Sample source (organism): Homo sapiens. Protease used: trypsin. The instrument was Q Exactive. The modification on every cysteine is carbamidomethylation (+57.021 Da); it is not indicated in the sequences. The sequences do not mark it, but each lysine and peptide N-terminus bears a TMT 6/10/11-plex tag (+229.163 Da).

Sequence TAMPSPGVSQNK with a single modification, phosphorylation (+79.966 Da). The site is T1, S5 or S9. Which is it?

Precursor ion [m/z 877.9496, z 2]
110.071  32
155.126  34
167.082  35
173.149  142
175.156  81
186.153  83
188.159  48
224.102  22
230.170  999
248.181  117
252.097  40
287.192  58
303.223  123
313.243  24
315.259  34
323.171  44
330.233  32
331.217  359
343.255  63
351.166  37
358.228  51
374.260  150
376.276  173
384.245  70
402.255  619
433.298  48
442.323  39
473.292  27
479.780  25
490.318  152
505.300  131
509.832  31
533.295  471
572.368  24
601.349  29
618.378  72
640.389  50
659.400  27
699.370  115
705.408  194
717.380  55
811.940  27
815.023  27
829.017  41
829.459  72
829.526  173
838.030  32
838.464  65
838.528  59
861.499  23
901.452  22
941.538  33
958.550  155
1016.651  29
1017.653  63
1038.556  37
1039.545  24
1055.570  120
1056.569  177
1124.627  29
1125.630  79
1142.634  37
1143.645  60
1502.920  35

There is a fit between b1 at 331.217, b2 at 402.255 and b3 at 533.295 and S5, and none between b1 at 331.217, b2 at 402.255 and b3 at 533.295 and T1. S5, not S9, is consistent with y7++ at 479.780, y4 at 705.408 and y7 at 958.550. The modification lies on S5, hence TAMPS[+79.9663]PGVSQNK.

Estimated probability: 99%
Fragment matches: 376.28 is y1, 490.32 is y2, 618.38 is y3, 705.41 is y4, 861.50 is y6, 958.55 is y7, 479.78 is y7++, 331.22 is b1, 402.26 is b2, 533.30 is b3, 473.29 is y2-NH3, 601.35 is y3-NH3, 1124.63 is y9-H3PO4, 384.25 is b2-H2O, 699.37 is b5-H3PO4, 1039.55 is b9-H3PO4, 303.22 is a1, 374.26 is a2, 505.30 is a3, 230.17 is whole tag